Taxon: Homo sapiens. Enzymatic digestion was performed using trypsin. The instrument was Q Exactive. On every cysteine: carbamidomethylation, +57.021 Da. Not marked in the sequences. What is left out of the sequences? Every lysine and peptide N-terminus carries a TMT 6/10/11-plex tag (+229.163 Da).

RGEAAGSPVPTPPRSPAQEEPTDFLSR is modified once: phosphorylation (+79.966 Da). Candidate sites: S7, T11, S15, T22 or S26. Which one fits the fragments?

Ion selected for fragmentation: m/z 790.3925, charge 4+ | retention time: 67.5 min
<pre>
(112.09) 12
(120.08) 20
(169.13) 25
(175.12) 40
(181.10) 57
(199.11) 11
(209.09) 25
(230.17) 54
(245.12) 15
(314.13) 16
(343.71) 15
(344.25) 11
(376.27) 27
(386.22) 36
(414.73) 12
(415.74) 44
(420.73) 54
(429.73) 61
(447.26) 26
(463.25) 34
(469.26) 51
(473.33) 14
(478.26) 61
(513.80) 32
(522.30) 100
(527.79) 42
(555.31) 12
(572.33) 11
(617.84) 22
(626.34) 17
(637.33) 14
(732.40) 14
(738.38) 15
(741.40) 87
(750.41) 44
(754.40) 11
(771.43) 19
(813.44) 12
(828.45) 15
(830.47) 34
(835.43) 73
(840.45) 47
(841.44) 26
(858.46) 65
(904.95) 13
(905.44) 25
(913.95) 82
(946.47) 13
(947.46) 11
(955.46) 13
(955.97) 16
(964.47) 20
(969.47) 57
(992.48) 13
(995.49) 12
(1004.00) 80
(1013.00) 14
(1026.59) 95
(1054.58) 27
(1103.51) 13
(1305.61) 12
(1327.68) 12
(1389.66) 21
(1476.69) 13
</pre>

It sits on T11: RGEAAGSPVPT(ph)PPRSPAQEEPTDFLSR. Fits T11, not S7: b7^2 at 429.73, b8^2 at 478.26 and b7 at 858.46. Looking at y16^2 at 913.95 and y13 at 1476.69, the match is with T11, not with S15. Localization to T11 is in line with y7 at 835.43, y16^2 at 913.95 and y12 at 1389.66; localization to T22 is not.

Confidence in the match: very strong
Interpreted peaks: {"imm(R-NH3)": 112.09, "imm(F)": 120.08, "y1": 175.12, "int. PT-H2O": 181.10, "int. PT": 199.11, "cleaved tag": 230.17, "y2-NH3": 245.12, "int. PTD": 314.13, "b6^2": 386.22, "b7-H2O^2": 420.73, "b7^2": 429.73, "b8-H2O^2": 469.26, "b8^2": 478.26, "y4": 522.30, "b9^2": 527.79, "b3-NH3": 555.31, "b3": 572.33, "b11-H3PO4^2": 617.84, "b4-NH3": 626.34, "y5": 637.33, "y6": 738.38, "b6-NH3": 754.40, "b6": 771.43, "a7": 830.47, "y7": 835.43, "b7-H2O": 840.45, "b7-NH3": 841.44, "b7": 858.46, "y16-H2O^2": 904.95, "y16-NH3^2": 905.44, "y16^2": 913.95, "y8-H2O": 946.47, "y8": 964.47, "b26^3": 995.49, "y18-H3PO4^2": 1004.00, "a9": 1026.59, "b9": 1054.58, "y12": 1389.66, "y13": 1476.69}